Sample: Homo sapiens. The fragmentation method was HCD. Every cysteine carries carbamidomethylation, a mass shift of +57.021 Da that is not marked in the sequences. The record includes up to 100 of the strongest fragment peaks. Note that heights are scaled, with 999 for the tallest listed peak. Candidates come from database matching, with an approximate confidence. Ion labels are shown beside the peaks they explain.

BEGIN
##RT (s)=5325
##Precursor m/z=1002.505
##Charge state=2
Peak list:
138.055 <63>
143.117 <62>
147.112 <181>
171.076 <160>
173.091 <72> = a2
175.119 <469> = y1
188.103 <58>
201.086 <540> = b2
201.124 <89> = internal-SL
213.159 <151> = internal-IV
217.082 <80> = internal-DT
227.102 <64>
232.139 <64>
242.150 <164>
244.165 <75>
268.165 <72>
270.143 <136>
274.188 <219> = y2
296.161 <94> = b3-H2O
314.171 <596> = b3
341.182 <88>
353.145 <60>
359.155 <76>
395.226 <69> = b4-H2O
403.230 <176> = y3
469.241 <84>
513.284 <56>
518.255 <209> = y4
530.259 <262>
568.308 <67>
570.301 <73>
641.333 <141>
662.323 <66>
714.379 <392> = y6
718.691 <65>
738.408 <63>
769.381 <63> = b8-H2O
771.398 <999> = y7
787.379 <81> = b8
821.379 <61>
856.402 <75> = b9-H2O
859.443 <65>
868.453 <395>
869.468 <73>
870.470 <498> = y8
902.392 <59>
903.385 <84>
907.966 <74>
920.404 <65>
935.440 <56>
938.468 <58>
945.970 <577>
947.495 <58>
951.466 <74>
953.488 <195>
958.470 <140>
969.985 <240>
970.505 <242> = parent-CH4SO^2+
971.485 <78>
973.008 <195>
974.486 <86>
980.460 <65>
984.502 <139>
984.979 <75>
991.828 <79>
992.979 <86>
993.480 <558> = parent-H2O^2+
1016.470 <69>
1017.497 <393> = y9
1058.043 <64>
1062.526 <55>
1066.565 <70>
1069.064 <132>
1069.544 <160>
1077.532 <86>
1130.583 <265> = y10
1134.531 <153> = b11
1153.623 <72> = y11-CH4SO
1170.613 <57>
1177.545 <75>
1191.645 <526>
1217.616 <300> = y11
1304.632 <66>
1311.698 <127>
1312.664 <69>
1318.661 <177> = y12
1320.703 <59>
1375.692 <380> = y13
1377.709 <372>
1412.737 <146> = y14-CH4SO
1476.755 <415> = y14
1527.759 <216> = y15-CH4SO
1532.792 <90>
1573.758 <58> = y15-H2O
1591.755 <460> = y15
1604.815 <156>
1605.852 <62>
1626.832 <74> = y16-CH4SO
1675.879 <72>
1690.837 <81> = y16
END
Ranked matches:
  EAIVDTGTSLM(ox)VGPVDEVR (0.99)
Chemical formula: C84H142N22O32S; Theoretical neutral mass: 2002.9881 Da; Backbone bonds with an ion: 16 of 18; Source protein: Cathepsin D (CTSD, P07339); Position in protein: 291-309; Protein's organism: Homo sapiens; Residues whose order the peaks leave open: E1-A2, P14-V15